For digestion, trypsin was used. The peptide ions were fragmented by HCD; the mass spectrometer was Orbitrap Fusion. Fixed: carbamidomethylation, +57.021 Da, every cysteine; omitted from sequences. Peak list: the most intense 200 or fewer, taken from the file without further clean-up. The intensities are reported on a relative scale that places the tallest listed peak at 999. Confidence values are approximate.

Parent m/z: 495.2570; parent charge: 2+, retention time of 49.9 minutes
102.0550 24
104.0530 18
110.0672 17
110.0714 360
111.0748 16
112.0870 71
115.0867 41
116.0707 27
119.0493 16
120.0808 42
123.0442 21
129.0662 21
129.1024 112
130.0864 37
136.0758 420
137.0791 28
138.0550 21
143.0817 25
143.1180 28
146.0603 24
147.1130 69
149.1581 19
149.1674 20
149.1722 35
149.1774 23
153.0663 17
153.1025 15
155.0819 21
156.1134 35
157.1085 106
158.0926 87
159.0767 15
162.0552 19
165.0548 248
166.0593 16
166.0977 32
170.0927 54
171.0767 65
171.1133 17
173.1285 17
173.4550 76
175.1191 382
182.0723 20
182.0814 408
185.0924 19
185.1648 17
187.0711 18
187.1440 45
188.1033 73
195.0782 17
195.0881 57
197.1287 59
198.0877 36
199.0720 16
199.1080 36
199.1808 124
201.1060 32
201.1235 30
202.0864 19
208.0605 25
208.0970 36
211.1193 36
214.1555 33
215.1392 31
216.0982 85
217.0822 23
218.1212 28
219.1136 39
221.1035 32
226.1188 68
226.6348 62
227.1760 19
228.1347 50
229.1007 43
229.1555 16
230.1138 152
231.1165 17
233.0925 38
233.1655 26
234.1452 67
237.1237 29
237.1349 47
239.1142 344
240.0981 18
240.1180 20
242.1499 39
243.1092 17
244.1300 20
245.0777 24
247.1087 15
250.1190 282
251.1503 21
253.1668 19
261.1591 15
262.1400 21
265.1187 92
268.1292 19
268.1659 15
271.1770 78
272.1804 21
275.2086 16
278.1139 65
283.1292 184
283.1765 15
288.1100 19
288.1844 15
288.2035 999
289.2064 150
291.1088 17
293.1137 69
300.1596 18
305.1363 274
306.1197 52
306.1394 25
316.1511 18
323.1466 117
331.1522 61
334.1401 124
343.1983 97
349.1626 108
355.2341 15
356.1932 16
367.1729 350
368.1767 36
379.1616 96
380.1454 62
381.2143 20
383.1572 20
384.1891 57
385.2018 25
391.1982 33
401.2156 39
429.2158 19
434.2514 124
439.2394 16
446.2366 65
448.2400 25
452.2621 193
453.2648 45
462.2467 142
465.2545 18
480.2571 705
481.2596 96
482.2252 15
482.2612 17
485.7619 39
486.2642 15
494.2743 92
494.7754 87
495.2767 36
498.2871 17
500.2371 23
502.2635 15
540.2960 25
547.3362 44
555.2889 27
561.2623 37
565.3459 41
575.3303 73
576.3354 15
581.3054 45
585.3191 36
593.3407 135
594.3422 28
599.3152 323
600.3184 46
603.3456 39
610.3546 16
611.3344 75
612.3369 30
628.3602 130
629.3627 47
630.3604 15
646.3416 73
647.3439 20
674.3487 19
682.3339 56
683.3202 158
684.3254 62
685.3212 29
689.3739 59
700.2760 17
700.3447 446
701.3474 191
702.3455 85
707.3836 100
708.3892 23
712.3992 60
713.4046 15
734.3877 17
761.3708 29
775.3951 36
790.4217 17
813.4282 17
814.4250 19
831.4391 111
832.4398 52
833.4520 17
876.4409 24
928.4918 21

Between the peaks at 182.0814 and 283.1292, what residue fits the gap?
The spacing comes out at 101.0478. That corresponds to threonine (T), residue mass 101.0477.

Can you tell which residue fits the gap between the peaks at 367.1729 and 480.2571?
The gap equals 113.0842 and corresponds to leucine or isoleucine (L/I), which has a residue mass of 113.0841.

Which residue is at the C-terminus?
Tyrosine, symbol Y.

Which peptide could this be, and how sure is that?
HTQIINTY
Conf.: firm, 99%
Not ruled out: none

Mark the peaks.
immonium H at 110.0714, immonium H iso1 at 111.0748, immonium Y at 136.0758, immonium Y iso1 at 137.0791, y1 at 182.0814, a2 at 211.1193, b2-H2O at 221.1035, b2 at 239.1142, b2 iso1 at 240.1180, y2-H2O at 265.1187, y2 at 283.1292, internal-TQI at 343.1983, b3-H2O at 349.1626, internal-QII at 355.2341, b3 at 367.1729, b3 iso1 at 368.1767, y3-H2O at 379.1616, y3-NH3 at 380.1454, a4 at 452.2621, a4 iso1 at 453.2648, b4-H2O at 462.2467, b4 at 480.2571, b4 iso1 at 481.2596, b4 iso2 at 482.2612, a5 at 565.3459, b5-H2O at 575.3303, b5-H2O iso1 at 576.3354, b5 at 593.3407, b5 iso1 at 594.3422, b6-H2O at 689.3739, b6 at 707.3836, b6 iso1 at 708.3892, b7-H2O at 790.4217
Further peaks fit a co-eluting peptide: RPMLSDLR, 2+, precursor 494.27. Ions: y1 at 175.1191, y2 at 288.2035, b3 at 385.2018, b4 at 498.2871, b5 at 585.3191, y5 at 603.3456, b6 at 700.3447, y6 at 734.3877, b7 at 813.4282, y7 at 831.4391